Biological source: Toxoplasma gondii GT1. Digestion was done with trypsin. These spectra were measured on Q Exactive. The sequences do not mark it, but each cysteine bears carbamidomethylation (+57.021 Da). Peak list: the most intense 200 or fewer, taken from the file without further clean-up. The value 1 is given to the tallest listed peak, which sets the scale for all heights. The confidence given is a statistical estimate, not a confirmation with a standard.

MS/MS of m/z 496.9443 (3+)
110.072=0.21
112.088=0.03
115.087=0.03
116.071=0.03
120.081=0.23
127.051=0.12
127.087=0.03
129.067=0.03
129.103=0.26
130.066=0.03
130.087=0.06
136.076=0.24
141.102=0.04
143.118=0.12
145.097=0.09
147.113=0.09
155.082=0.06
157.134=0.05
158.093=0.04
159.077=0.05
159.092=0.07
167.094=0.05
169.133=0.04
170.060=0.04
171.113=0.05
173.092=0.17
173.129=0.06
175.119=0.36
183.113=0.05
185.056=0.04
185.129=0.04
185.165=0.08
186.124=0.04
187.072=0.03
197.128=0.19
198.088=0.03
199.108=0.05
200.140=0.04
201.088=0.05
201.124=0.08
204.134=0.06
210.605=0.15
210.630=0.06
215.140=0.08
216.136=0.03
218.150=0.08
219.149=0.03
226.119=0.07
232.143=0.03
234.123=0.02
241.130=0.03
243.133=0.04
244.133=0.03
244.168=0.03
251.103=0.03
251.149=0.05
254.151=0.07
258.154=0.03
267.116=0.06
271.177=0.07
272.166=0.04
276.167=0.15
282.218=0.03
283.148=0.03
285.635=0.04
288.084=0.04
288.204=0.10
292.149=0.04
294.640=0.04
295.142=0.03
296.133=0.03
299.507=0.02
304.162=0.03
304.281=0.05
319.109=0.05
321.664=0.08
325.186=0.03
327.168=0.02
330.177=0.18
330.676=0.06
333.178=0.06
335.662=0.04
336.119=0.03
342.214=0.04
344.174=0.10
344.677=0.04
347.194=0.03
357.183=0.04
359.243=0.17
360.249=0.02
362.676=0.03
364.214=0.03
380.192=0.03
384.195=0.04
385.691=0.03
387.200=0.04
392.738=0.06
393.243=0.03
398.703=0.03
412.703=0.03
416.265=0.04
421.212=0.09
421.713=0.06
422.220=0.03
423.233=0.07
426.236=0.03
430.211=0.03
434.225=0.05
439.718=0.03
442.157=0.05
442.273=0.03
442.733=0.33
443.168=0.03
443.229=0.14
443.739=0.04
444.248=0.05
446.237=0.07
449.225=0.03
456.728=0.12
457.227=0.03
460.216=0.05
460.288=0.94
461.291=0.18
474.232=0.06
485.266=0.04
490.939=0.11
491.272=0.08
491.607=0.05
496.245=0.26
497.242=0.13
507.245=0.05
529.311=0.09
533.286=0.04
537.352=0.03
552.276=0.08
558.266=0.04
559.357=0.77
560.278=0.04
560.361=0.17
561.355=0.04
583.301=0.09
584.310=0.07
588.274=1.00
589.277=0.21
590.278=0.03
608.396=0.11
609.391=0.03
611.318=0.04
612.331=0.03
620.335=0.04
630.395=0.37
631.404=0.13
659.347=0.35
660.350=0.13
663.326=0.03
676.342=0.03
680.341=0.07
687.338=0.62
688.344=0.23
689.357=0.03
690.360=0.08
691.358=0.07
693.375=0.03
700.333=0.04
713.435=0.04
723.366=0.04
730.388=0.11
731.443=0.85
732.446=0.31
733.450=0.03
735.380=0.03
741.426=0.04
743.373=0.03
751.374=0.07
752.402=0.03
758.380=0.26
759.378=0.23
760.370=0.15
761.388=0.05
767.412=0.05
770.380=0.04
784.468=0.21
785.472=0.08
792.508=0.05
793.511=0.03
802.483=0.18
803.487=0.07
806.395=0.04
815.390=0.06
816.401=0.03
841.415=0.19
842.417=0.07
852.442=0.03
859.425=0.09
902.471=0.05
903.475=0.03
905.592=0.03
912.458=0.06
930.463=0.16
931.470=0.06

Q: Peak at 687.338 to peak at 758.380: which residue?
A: The peaks are 71.042 apart, matching alanine (A) with residue mass 71.037.

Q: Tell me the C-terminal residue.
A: R (arginine).

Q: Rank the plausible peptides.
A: TRESNVATAVTALR
Assignment confidence: 0.99
Competing matches: nothing close

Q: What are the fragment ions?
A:
imm(R-NH3) 112.088
int(VA-CO) 143.118
int(AT-CO) 145.097
int(AT-H2O) 155.082
int(AL-CO) 157.134
y1-NH3 158.093
int(VA) 171.113
int(AT) 173.092
int(VT-CO) 173.129
y1 175.119
int(VT-H2O) 183.113
int(AL) 185.129
int(VT) 201.124
b2-NH3 241.130
b2 258.154
y2-NH3 271.177
b5-H2O^2 285.635
y2 288.204
b5^2 294.640
b5^2 M+1 295.142
b6-NH3^2 335.662
y3-NH3 342.214
b6^2 344.174
b6^2 M+1 344.677
y3 359.243
y3 M+1 360.249
b3 387.200
y8-H2O^2 392.738
y8-H2O^2 M+1 393.243
b8-H2O^2 421.212
b8-H2O^2 M+1 421.713
y4-H2O 442.273
a4 446.237
b9-H2O^2 456.728
b9-H2O^2 M+1 457.227
y4 460.288
y4 M+1 461.291
b4 474.232
precursor-H2O^3 490.939
precursor-H2O^3 M+1 491.272
precursor-H2O^3 M+2 491.607
y5 559.357
a5 560.278
y5 M+1 560.361
b5 588.274
b5 M+1 589.277
b5 M+2 590.278
y6 630.395
y6 M+1 631.404
a6 659.347
a6 M+1 660.350
b6 687.338
b6 M+1 688.344
y7-H2O 713.435
a7 730.388
y7 731.443
y7 M+1 732.446
y7 M+2 733.450
b7 758.380
b7 M+1 759.378
y8-H2O 784.468
y8-H2O M+1 785.472
y8 802.483
y8 M+1 803.487
b8-H2O 841.415
b8-H2O M+1 842.417
b8 859.425
a9 902.471
a9 M+1 903.475
b9-H2O 912.458
b9 930.463
b9 M+1 931.470